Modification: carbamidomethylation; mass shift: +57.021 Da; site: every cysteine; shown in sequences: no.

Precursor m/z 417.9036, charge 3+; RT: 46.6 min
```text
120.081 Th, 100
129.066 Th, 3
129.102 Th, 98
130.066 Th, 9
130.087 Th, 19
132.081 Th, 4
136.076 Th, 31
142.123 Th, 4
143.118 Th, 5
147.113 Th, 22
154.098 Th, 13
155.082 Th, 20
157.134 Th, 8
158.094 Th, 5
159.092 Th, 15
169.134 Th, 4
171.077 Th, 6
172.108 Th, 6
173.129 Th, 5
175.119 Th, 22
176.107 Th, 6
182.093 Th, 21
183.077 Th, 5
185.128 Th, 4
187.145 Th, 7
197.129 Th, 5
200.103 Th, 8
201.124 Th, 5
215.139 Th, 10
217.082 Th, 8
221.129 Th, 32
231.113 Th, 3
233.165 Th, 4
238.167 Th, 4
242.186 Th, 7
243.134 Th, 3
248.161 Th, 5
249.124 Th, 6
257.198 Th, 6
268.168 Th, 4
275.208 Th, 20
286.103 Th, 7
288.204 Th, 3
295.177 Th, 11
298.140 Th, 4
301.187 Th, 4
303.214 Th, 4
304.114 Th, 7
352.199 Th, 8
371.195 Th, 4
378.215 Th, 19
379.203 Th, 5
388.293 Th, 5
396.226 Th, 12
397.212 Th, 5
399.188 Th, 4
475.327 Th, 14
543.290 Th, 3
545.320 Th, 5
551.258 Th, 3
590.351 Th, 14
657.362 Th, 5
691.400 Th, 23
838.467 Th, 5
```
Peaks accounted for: immonium F 120.08; y1-H2O 129.10; y1-NH3 130.09; y1 147.11; a2 172.11; b2-H2O 182.09; b2-NH3 183.08; b2 200.10; y4++ 238.17; y2-H2O 257.20; y2 275.21; int TDS-H2O 286.10; b3-H2O 295.18; int TDS 304.11; y3 388.29; b4-H2O 396.23; b4-NH3 397.21; y4 475.33; b5-H2O 543.29; y5 590.35; y6 691.40; y7 838.47
First choice: QALTFTDSLKK
Match probability: 99%
Molecular formula: C56H94N14O18
Calculated mass: 1250.6871 Da
Error: +1.5 ppm
Intensity explained: 56%
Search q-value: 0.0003
From protein: Conserved domain protein (TDE_1919, Q73LE6)
Position in protein: 381-391
Taxon: Treponema denticola
Residues the ladder does not order: Q1-A2, L3-T4

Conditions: Origin (species): Treponema denticola ATCC 35405. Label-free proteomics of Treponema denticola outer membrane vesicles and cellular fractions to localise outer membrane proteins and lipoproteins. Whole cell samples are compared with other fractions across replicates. The sample: strain: ATCC 35405. Protease used: trypsin. MS/MS on Q Exactive, fragmentation by HCD.